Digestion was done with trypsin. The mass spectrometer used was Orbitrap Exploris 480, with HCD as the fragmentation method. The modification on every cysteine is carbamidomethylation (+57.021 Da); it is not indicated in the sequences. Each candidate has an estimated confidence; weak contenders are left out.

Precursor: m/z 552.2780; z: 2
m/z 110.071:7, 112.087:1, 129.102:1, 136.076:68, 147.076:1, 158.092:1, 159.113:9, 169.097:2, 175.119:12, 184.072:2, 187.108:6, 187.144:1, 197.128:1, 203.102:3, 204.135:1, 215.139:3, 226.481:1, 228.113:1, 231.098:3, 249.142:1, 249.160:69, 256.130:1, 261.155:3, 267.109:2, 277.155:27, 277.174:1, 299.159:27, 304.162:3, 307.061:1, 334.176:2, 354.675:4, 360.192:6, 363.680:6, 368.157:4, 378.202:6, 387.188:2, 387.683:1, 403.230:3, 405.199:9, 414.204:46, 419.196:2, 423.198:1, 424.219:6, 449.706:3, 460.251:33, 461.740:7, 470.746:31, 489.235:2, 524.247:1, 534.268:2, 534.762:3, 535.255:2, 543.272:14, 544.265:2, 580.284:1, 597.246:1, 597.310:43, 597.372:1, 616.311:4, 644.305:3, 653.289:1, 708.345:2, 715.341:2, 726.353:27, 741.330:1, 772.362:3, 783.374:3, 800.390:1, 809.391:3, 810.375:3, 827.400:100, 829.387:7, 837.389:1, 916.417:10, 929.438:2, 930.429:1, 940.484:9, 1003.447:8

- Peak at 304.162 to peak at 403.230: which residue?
  Gap 99.068: valine (V), residue mass 99.068.

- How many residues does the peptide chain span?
  Residues: 9.

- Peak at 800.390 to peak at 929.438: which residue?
  Difference 129.048, in line with glutamate (E) (residue mass 129.043).

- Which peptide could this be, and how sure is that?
    YLTEHGVER | 0.99

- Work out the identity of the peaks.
  y1 at 175.12, y2 at 304.16, y3 at 403.23, y4 at 460.25, y5 at 597.31, y5(2+) at 299.16, y6 at 726.35, y6(2+) at 363.68, y7 at 827.40, y7(2+) at 414.20, y8 at 940.48, y8(2+) at 470.75, b2 at 277.16, b3 at 378.20, b5 at 644.31, b7 at 800.39, b8 at 929.44, y1-NH3 at 158.09, y5-NH3 at 580.28, y6-H2O at 708.35, y6-H2O(2+) at 354.68, y7-H2O at 809.39, y7-NH3 at 810.38, y7-H2O(2+) at 405.20, y8-H2O(2+) at 461.74, b3-H2O at 360.19, b4-H2O at 489.24, a2 at 249.16, a5 at 616.31, precursor-H2O(2+) at 543.27, int LT-CO at 187.14, int LT-H2O at 197.13, int TE-CO at 203.10, int LT at 215.14, int TE at 231.10, int EH at 267.11, int TEH at 368.16, int EHGV at 423.20, H immonium at 110.07, R-NH3 immonium at 112.09, Y immonium at 136.08
Likely interfering peptide: VSSGGYQYGGK (2+, m/z 551.76): b2 at 187.11, y2 at 204.14, y3 at 261.16, y4 at 424.22, y6 at 715.34, y7 at 772.36, y8 at 829.39, y9 at 916.42, y10 at 1003.45